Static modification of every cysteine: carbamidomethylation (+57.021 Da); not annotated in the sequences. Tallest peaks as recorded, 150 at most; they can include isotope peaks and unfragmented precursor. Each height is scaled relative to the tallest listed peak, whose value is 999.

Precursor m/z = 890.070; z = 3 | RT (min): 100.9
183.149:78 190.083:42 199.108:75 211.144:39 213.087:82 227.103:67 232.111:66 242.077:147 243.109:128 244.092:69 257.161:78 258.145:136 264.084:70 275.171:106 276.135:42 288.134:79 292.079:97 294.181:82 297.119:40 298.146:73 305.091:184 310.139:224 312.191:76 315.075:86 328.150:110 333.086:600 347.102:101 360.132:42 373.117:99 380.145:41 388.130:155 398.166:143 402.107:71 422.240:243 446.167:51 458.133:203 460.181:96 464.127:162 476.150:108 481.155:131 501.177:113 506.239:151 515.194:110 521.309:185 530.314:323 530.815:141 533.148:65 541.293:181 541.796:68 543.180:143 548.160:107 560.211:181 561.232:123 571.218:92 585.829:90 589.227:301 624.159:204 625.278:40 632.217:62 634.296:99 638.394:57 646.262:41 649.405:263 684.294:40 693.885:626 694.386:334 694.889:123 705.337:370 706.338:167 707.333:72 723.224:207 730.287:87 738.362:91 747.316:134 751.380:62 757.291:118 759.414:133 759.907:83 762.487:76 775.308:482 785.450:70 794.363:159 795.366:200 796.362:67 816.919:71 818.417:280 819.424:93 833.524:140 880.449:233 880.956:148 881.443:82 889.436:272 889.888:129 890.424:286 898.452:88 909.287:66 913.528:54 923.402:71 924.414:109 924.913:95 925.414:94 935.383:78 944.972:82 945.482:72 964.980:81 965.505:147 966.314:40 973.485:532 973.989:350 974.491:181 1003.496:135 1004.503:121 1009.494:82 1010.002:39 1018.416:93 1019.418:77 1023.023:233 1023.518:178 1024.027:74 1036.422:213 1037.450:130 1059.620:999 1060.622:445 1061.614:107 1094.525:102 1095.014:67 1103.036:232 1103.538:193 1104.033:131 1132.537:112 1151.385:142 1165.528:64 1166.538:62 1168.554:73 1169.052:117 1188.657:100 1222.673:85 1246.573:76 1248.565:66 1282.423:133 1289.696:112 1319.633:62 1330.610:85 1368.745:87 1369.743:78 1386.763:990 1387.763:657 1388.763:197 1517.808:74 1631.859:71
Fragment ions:
275.171	y2 +QK
422.240	y3 +F
521.309	y4 +V
649.405	y5 +K
762.487	y6 +I
833.524	y7 +A
1059.620	y9 +PE
530.314	y9++
1188.657	y10 +E
1289.696	y11 +T
1386.763	y12 +P
693.885	y12++
1517.808	y13 +M
759.414	y13++
1631.859	y14 +N
880.449	y16++ +GA
944.972	y17++ +E
973.485	y18++ +G
1023.023	y19++ +V
1103.036	y20++ +C
1168.554	y21++ +M
1248.565	y22++ +C
333.086	b3 +N(deam)GC
464.127	b4 +M
624.159	b5 +C
723.224	b6 +V
909.287	b8 +GE
966.314	b9 +G
1151.385	b11 +AN
1282.423	b12 +M
257.161	y2-H2O
258.145	y2-NH3
585.829	y10-H2O++
1368.745	y12-H2O
964.980	y18-NH3++
1094.525	y20-NH3++
315.075	b3-H2O
305.091	a3
199.108	PT internal
227.103	EP internal
243.109	GAN internal
244.092	GEG internal
264.084	CM-CO internal
276.135	FQ internal
292.079	CM internal
310.139	PTE-H2O internal
328.150	PTE internal
446.167	CVGE internal
625.278	PTEPEA internal
530.815	y9++ isotope
694.386	y12++ isotope
694.889	y12++ 2nd isotope
880.956	y16++ isotope
945.482	y17++ isotope
973.989	y18++ isotope
974.491	y18++ 2nd isotope
1023.518	y19++ isotope
1024.027	y19++ 2nd isotope
1060.622	y9 isotope
1103.538	y20++ isotope
1104.033	y20++ 2nd isotope
1169.052	y21++ isotope
1369.743	y12-H2O isotope
1387.763	y12 isotope
1388.763	y12 2nd isotope
Match: N(deam)GCMCVGEGANMPTEPEAIKVFQK
Probability: 98%
Chemical formula: C111H178N30O38S4
Calculated mass: 2667.1801 Da

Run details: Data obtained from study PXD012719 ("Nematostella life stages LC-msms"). The origin of the sample is Nematostella vectensis. Digestion protease: trypsin. MS instrument: Q Exactive | fragmentation: HCD.